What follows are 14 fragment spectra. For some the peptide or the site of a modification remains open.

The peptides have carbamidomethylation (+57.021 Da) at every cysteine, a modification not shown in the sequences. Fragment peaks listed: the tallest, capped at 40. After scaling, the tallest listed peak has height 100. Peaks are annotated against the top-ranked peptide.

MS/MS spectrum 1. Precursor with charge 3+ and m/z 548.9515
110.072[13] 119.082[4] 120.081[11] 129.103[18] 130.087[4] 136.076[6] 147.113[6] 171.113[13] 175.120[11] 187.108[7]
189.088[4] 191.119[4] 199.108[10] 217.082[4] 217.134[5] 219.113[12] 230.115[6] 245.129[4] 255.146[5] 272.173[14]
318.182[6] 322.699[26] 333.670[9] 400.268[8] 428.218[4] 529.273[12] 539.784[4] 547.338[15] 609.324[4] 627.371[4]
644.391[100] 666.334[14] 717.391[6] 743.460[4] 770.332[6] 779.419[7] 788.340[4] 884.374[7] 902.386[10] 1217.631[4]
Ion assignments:
- 175.120: y1
- 1217.631: y10
- 609.324: y10(2+)
- 428.218: b4
- 529.273: b5
- 666.334: b6
- 333.670: b6(2+)
- 779.419: b7
- 245.129: y2-NH3
- 110.072: H immonium
- 120.081: F immonium
Sequence: QGIETHLFRAETSR, 0.90
Protein's organism: Homo sapiens
Stretches of unproven order: Q1-E4, F8-S13

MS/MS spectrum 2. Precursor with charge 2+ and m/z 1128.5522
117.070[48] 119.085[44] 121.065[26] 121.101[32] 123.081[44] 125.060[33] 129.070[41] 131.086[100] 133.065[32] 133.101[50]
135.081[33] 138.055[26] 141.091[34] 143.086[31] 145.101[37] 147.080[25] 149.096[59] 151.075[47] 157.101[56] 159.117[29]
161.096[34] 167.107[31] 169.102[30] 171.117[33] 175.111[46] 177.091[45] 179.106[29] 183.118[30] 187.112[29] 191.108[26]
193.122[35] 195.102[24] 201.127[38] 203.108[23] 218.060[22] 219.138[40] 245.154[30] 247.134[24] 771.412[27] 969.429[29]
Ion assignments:
- 771.412: y6
- 218.060: b2
Sequence: GCIELDDLNENVLSLYNFK, 0.60

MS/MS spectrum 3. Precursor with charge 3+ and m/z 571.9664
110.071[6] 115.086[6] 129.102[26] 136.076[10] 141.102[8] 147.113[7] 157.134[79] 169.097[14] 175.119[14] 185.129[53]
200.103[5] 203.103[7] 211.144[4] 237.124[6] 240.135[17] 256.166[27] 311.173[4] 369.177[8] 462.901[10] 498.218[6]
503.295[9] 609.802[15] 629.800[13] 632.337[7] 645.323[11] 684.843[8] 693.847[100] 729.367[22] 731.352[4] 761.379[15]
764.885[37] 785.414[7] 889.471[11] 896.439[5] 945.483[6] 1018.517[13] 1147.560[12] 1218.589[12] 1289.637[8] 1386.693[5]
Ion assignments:
- 147.113: y1
- 503.295: y4
- 632.337: y5
- 761.379: y6
- 889.471: y7
- 1018.517: y8
- 1147.560: y9
- 1218.589: y10
- 609.802: y10(2+)
- 1289.637: y11
- 645.323: y11(2+)
- 1386.693: y12
- 693.847: y12(2+)
- 729.367: y13(2+)
- 764.885: y14(2+)
- 185.129: b2
- 256.166: b3
- 129.102: y1-H2O
- 684.843: y12-H2O(2+)
- 157.134: a2
- 141.102: int AP-CO
- 169.097: int AP
- 240.135: int AAP
- 311.173: int AAPA
- 369.177: int PAAE
- 498.218: int PAAEE
Sequence: ALAAPAAEEKEEAREK at M+1, 0.90
Stretches of unproven order: A1-L2, A13-E15

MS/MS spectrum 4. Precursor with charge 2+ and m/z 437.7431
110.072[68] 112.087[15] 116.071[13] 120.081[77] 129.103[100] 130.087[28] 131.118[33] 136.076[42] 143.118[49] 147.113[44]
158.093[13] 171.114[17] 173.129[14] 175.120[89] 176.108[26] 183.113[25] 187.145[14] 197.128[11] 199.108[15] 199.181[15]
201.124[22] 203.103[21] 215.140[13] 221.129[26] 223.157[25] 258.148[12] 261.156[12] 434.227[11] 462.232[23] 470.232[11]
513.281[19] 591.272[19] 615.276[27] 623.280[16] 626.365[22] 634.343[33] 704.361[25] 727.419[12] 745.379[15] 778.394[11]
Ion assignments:
- 147.113: y1
- 513.281: y5
- 626.365: y6
- 727.419: y7
- 129.103: y1-H2O
- 130.087: y1-NH3
- 221.129: a2
- 110.072: H immonium
- 120.081: F immonium
Sequence: FTLAGHTK, 0.99
Protein's organism: Homo sapiens
Stretches of unproven order: A4-T7

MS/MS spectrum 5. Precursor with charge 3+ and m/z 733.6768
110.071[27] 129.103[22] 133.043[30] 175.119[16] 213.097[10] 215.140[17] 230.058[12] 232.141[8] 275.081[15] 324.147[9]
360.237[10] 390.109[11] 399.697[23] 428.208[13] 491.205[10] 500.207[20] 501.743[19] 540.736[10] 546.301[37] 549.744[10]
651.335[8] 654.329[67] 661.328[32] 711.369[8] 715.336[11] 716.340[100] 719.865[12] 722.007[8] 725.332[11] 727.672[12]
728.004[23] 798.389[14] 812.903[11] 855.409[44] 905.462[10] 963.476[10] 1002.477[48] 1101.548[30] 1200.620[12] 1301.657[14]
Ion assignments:
- 175.119: y1
- 232.141: y2
- 360.237: y3
- 546.301: y5
- 661.328: y6
- 798.389: y7
- 399.697: y7(2+)
- 855.409: y8
- 428.208: y8(2+)
- 1002.477: y9
- 501.743: y9(2+)
- 1101.548: y10
- 1200.620: y11
- 1301.657: y12
- 651.335: y12(2+)
- 719.865: y13(2+)
- 812.903: y14(2+)
- 905.462: y16(2+)
- 275.081: b2
- 390.109: b3
- 500.207: b8(2+)
- 549.744: b9(2+)
- 491.205: b8-H2O(2+)
- 540.736: b9-H2O(2+)
- 133.043: a1
- 727.672: precursor-H2O(3+)
- 728.004: precursor-NH3(3+)
- 324.147: int WH
- 110.071: H immonium
Sequence: CNDGKWHTVVFGHDGEKGR, 0.99
Protein's organism: Homo sapiens
Stretches of unproven order: C1-N2, G4-K5, G15-E16

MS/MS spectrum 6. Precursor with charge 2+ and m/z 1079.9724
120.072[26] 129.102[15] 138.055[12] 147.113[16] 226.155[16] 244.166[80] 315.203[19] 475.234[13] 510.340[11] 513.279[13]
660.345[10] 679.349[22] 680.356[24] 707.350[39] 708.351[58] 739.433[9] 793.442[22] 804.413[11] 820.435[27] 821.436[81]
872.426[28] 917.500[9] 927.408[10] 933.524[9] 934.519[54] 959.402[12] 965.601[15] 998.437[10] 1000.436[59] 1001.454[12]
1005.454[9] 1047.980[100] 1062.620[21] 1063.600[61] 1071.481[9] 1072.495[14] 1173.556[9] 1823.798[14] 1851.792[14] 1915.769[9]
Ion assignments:
- 147.113: y1
- 244.166: y2
- 315.203: y3
- 475.234: y4
- 513.279: b4
- 660.345: b5
- 872.426: b7
- 1173.556: b10
- 1915.769: b16
- 129.102: y1-H2O
- 226.155: y2-H2O
- 1851.792: b16-CH4SO
- 1047.980: precursor-CH4SO(2+)
Sequence: IENRFPDEATCM(+15.99)GFCAPK, 0.99
Protein's organism: Homo sapiens
Stretches of unproven order: I1-R4, P6-D7, E8-T10, C11-F14

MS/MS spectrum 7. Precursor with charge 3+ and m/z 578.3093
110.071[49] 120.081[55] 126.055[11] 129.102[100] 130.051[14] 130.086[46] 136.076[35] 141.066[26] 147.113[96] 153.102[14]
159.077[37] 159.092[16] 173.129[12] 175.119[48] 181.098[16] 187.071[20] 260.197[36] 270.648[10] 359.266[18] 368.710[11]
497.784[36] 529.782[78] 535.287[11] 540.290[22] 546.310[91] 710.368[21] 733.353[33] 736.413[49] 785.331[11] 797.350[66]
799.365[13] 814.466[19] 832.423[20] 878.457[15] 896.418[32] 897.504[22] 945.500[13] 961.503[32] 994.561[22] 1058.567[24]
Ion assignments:
- 147.113: y1
- 710.368: y6
- 540.290: y10(2+)
- 187.071: b2
- 129.102: y1-H2O
- 130.086: y1-NH3
- 159.077: a2
- 136.076: Y immonium
Sequence: GEPEKLGQALTEVYAK, 0.90
Protein's organism: Homo sapiens
Stretches of unproven order: G1-E2, P3-L6, G7-L10, T11-A15

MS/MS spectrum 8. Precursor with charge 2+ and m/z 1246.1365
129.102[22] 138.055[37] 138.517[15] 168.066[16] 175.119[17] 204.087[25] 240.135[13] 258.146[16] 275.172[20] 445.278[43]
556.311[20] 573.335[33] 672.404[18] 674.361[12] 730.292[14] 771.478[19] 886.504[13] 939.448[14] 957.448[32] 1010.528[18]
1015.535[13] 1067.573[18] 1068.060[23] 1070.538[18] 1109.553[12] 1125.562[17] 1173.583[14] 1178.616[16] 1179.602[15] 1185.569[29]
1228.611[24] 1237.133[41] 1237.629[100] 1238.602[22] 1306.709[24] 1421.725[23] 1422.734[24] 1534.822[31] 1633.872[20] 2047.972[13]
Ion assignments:
- 275.172: y2
- 445.278: y4
- 573.335: y5
- 672.404: y6
- 771.478: y7
- 886.504: y8
- 1015.535: y9
- 1178.616: y10
- 1306.709: y11
- 1421.725: y12
- 1534.822: y13
- 1633.872: y14
- 1067.573: y18(2+)
- 730.292: b6
- 957.448: b8
- 1070.538: b9
- 1185.569: b10
- 129.102: y1-H2O
- 258.146: y2-NH3
- 556.311: y5-NH3
- 939.448: b8-H2O
- 1237.133: precursor-H2O(2+)
- 1237.629: precursor-NH3(2+)
- 1422.734: y12 M+1
Sequence: ELDDQEKVLDKYEDVVQGLQK, 0.99
Protein's organism: Homo sapiens
Stretches of unproven order: E1-D3, D4-E6, G18-L19, Q20-K21

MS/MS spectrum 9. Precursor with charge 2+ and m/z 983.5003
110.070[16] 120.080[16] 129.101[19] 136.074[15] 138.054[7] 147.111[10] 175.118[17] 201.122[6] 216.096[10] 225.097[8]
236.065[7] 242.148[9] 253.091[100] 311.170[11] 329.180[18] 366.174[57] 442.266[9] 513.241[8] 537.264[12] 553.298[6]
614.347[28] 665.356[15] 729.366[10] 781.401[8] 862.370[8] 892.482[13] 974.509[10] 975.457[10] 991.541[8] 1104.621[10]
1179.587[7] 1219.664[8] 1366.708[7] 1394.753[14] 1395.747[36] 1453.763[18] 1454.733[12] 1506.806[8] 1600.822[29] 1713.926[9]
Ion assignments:
- 147.111: y1
- 537.264: y4
- 665.356: y5
- 892.482: y7
- 991.541: y8
- 1104.621: y9
- 1219.664: y10
- 1366.708: y11
- 1453.763: y12
- 1600.822: y13
- 1713.926: y14
- 253.091: b2
- 366.174: b3
- 513.241: b4
- 862.370: b7
- 975.457: b8
- 129.101: y1-H2O
- 225.097: a2
- 974.509: precursor-H2O(2+)
- 110.070: H immonium
- 120.080: F immonium
Sequence: DHIFSFDLVNIKDFQK, 0.90
Protein's organism: Homo sapiens
Stretches of unproven order: D1-H2, N10-I11, D13-Q15

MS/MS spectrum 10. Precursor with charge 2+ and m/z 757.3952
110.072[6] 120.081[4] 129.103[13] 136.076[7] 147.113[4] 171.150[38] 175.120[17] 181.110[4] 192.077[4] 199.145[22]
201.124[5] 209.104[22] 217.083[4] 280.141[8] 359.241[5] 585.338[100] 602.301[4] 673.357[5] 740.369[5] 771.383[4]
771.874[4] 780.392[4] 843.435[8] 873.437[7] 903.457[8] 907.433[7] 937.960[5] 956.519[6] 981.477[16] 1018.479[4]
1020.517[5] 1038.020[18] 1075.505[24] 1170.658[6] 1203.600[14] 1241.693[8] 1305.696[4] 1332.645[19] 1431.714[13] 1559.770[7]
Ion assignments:
- 175.120: y1
- 907.433: y8
- 1020.517: y9
- 1305.696: y12
- 209.104: b2
- 280.141: b3
- 843.435: y8-CH4SO
- 956.519: y9-CH4SO
- 1170.658: y11-CH4SO
- 1241.693: y12-CH4SO
- 181.110: a2
- 110.072: H immonium
Sequence: AHATLLGLANM(+15.99)ETR, 0.90
Protein's organism: Homo sapiens
Stretches of unproven order: A1-H2, T4-L5, G7-T13

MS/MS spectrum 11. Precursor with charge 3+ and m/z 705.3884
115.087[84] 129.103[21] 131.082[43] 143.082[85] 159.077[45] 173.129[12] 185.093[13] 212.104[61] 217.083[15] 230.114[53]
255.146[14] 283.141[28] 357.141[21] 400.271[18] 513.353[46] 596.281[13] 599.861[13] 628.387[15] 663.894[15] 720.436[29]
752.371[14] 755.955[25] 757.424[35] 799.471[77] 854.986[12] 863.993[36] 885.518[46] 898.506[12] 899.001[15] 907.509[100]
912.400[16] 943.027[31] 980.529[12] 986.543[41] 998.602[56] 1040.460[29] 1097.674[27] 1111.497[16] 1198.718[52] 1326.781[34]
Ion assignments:
- 400.271: y3
- 513.353: y4
- 757.424: y6
- 885.518: y7
- 998.602: y8
- 1097.674: y9
- 1198.718: y10
- 599.861: y10(2+)
- 1326.781: y11
- 663.894: y11(2+)
- 720.436: y12(2+)
- 755.955: y13(2+)
- 799.471: y14(2+)
- 863.993: y15(2+)
- 907.509: y16(2+)
- 943.027: y17(2+)
- 986.543: y18(2+)
- 143.082: b2
- 230.114: b3
- 129.103: y1-H2O
- 854.986: y15-H2O(2+)
- 898.506: y16-H2O(2+)
- 899.001: y16-NH3(2+)
- 212.104: b3-H2O
- 283.141: b4-H2O
- 115.087: a2
- 131.082: int AS-CO
- 159.077: int AS
- 217.083: int SE
Sequence: AASASESALQTVIKEDLPRK, 0.99
Protein's organism: Homo sapiens
Stretches of unproven order: E15-D16, P18-K20

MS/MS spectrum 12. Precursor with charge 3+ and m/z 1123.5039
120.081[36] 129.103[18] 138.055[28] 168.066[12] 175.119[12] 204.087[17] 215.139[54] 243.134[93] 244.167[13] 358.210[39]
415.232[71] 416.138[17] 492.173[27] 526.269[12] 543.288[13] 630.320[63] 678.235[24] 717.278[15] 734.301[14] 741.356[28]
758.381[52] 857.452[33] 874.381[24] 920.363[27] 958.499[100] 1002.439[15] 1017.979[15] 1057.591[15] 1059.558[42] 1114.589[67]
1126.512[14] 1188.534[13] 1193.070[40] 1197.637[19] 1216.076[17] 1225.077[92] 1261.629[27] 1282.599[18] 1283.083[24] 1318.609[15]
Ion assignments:
- 358.210: y4
- 415.232: y5
- 543.288: y6
- 630.320: y7
- 758.381: y8
- 857.452: y9
- 958.499: y10
- 1114.589: y12
- 1261.629: y13
- 1017.979: y19(2+)
- 1225.077: y23(2+)
- 243.134: b2
- 734.301: b6
- 920.363: b8
- 129.103: y1-H2O
- 526.269: y6-NH3
- 741.356: y8-NH3
- 1193.070: y23-CH4SO(2+)
- 1216.076: y23-H2O(2+)
- 717.278: b6-NH3
- 215.139: a2
- 492.173: int FDND
- 120.081: F immonium
Sequence: IEFDNDADPTSESKEDQWM(+15.99)GVTVQSQGPGGK, 0.90
Protein's organism: Homo sapiens
Stretches of unproven order: I1-E2, F3-D6, A7-D8, P9-E12, S13-W18, G20-V21, P28-K31

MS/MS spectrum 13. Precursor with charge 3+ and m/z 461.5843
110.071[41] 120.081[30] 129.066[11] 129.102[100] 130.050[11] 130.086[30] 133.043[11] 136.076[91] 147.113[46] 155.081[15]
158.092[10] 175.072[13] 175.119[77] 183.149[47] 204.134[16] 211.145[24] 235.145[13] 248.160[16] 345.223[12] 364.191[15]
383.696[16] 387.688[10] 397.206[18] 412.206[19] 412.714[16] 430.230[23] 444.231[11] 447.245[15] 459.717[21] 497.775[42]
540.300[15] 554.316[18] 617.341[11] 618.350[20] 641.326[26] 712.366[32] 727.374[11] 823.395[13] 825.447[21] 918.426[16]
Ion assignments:
- 175.119: y1
- 397.206: b4
- 158.092: y1-NH3
- 155.081: a2
Sequence: (-17.03)-QATLEGLQEVVGR, 0.40; alternatively QPGPEKGALDLEK at M+1, 0.10

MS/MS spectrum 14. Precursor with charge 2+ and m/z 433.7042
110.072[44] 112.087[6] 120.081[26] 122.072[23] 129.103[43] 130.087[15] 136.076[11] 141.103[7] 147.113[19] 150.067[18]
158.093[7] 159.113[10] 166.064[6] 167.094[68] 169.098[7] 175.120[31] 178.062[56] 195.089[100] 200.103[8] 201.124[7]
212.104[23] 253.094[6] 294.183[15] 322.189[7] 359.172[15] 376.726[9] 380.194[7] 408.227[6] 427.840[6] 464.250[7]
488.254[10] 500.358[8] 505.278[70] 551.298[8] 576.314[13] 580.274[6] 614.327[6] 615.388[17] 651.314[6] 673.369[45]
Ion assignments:
- 175.120: y1
- 322.189: y2
- 580.274: y4
- 651.314: y5
- 158.093: y1-NH3
- 112.087: R-NH3 immonium
- 120.081: F immonium
Sequence: QSAEEFR, 0.90
Protein's organism: Homo sapiens
Stretches of unproven order: Q1-S2

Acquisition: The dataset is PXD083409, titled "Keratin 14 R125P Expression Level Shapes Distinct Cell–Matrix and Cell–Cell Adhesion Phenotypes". This sample is of Homo sapiens origin. The digest was prepared with trypsin. MS instrument: Q Exactive HF.